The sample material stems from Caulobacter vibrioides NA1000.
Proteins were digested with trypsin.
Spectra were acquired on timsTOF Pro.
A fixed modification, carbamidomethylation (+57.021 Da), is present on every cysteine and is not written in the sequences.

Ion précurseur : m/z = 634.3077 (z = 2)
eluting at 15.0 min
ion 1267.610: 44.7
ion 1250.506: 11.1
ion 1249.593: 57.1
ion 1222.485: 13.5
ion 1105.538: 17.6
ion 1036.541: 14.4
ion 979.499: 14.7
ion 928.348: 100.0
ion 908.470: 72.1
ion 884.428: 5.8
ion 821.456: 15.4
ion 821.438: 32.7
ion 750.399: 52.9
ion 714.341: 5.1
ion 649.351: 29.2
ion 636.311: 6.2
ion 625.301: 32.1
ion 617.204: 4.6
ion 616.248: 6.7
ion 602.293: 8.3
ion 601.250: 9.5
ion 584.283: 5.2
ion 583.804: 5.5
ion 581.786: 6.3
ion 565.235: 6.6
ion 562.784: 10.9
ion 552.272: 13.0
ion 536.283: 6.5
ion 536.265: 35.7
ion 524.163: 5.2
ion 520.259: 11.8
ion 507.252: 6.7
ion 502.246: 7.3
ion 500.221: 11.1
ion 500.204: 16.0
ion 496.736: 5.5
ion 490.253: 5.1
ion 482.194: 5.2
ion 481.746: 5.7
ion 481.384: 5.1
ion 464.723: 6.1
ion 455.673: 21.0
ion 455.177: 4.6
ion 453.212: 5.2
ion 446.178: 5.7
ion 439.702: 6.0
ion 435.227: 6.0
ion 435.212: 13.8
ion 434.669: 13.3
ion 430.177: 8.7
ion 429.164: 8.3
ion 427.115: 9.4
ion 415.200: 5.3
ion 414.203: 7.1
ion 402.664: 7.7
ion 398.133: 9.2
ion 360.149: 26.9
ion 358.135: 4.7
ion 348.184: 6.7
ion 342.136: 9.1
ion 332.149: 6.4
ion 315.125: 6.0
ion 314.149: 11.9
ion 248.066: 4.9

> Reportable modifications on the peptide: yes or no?
None.

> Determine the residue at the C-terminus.
Lysine, symbol K.

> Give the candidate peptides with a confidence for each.
SGSGASATITSSGGK (0.99)

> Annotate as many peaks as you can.
342.14 [b5-H2O], 348.18 [y4], 360.15 [b5], 429.16 [b6-H2O], 435.23 [y5], 481.75 [y11-NH3^2], 490.25 [y11^2], 500.20 [b7-H2O], 536.27 [y6], 581.79 [y14-H2O^2], 601.25 [b8-H2O], 625.30 [p-H2O^2], 649.35 [y7], 714.34 [b9-H2O], 750.40 [y8], 821.44 [y9], 908.47 [y10], 979.50 [y11], 1036.54 [y12], 1105.54 [y13-H2O], 1267.61 [p]

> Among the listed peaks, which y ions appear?
y4, y5, y6, y7, y8, y9, y10, y11 and y12.